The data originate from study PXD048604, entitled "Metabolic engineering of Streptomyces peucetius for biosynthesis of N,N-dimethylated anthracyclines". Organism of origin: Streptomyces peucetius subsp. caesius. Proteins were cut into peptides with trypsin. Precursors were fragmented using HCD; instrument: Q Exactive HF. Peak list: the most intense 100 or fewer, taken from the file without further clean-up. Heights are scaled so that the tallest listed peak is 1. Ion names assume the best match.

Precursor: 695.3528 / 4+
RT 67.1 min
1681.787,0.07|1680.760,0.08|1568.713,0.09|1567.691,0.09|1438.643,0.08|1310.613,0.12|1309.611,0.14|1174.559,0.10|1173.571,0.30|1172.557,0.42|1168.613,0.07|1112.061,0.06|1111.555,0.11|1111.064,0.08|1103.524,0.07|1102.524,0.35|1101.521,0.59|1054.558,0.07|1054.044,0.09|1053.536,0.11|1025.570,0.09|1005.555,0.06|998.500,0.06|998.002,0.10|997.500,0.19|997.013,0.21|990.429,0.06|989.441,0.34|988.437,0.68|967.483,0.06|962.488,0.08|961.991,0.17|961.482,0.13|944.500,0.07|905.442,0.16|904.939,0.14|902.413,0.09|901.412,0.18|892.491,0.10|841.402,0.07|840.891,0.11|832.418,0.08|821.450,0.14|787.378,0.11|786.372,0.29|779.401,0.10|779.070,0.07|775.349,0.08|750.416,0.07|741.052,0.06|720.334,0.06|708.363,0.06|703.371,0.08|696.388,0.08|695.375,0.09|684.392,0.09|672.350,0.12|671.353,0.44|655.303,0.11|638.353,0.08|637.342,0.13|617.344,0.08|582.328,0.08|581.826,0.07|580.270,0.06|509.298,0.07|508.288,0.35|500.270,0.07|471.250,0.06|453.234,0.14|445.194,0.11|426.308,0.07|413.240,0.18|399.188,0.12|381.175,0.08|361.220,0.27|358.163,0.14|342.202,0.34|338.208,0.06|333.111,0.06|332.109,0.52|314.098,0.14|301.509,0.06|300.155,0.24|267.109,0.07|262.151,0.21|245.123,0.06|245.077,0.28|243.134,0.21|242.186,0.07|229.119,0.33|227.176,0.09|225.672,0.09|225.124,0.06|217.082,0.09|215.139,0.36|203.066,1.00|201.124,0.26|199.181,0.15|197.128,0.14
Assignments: y2 +SR 262.151; y3 +V 361.220; y4 +F 508.288; y5 +Y 671.353; y6 +D 786.372; y7 +D 901.412; y8 +S 988.437; y9 +L 1101.521; y10 +A 1172.557; y11 +H 1309.611; y11++ 655.303; y12 +E 1438.643; y13 +E 1567.691; y14 +L 1680.760; y14++ 840.891; y15++ +K 904.939; y16++ +L 961.482; y18++ +IA 1053.536; y19++ +D 1111.064; y19+++ 741.052; b2 +SD 203.066; b3 +E 332.109; b4 +L 445.194; b18++ 997.013; y2-NH3 245.123; y13-H2O++ 775.349; b3-H2O 314.098; LL-CO internal 199.181; LS internal 201.124; EL-CO internal 215.139; DE-CO internal 217.082; EL-H2O internal 225.124; LL internal 227.176; LD internal 229.119; LK internal 242.186; EL internal 243.134; DE internal 245.077; EH internal 267.109; DIA internal 300.155; LLD internal 342.202; DEL internal 358.163; LDIA internal 413.240; IALK internal 426.308; KLEE internal 500.270; b3 M+1 333.111; y5 M+1 672.350; y6 M+1 787.378; y7 M+1 902.413; y15++ M+1 905.442; y16++ M+1 961.991; y16++ M+2 962.488; y8 M+1 989.441; y18++ M+1 1054.044; y9 M+1 1102.524; y9 M+2 1103.524; y10 M+1 1173.571; y11 M+1 1310.613
Leading candidate: SDELLDIALKLEEHALSDDYFVSR 99%
Mods: none; Share of listed intensity explained: 76%; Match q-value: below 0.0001; Neutral mass: 2777.382 Da